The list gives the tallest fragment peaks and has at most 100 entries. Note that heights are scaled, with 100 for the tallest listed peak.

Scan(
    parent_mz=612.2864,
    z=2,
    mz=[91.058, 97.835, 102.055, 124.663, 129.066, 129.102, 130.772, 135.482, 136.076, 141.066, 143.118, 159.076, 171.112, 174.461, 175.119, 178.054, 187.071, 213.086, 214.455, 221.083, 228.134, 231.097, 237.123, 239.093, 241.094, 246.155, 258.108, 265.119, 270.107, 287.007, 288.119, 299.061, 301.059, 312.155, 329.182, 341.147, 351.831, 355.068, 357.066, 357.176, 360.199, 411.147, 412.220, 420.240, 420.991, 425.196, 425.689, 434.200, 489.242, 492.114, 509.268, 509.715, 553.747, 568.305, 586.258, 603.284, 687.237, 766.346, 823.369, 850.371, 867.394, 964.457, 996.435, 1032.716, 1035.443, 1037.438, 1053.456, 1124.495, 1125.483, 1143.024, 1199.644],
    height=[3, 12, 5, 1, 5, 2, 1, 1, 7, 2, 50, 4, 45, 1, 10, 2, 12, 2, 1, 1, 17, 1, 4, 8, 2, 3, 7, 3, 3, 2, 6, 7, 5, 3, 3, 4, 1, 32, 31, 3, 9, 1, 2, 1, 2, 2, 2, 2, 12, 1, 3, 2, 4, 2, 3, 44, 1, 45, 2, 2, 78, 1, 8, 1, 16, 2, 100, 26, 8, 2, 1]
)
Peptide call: VAGETYNENAR - very high, 99%
PTMs: none
Monoisotopic mass: 1222.5578 Da
Explained intensity: 78%
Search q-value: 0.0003
Measured neutral mass: 1222.558 Da
Fragment assignments: 1053.456 = y9+ | 867.394 = y7+ | 143.118 = a2+ | 766.346 = y6+ | 171.112 = b2+ | 603.284 = y5+ | 1124.495 = y10+ | 228.134 = b3+ | 1035.443 = y9-H2O+ | 187.071 = int. GE | 489.242 = y4+ | 175.119 = y1+ | 360.199 = y3+ | 996.435 = y8+ | 258.108 = int. AGE | 136.076 = Y immonium | 288.119 = int. GET | 102.055 = E immonium | 129.066 = int. AG | 159.076 = int. GE-CO | 237.123 = int. TY-CO | 553.747 = y10-H2O++ | 329.182 = a4+ | 265.119 = int. TY | 246.155 = y2+ | 357.176 = b4+ | 586.258 = y5-NH3+ | 270.107 = int. GET-H2O | 425.196 = y7-H2O++ | 425.689 = y7-NH3++ | 213.086 = int. ET-H2O | 434.200 = y7++ | 850.371 = y7-NH3+ | 231.097 = int. ET

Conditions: The specimen is from Flavobacterium johnsoniae. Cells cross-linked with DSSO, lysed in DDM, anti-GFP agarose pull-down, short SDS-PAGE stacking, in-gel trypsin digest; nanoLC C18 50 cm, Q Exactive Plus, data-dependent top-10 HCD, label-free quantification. Experimental condition: strain: CJ1827 (streptomycin-resistant derivative of ATCC 17061); material: cell lysate; medium: Casitone Yeast Extract (CYE); extract: anti-GFP co-immunoprecipitation after DSSO cross-linking. The protein sample was treated with trypsin for digestion. The mass spectrometer used for acquisition was Q Exactive Plus. Fragments with a clear isotope pattern were recalculated as singly charged ions.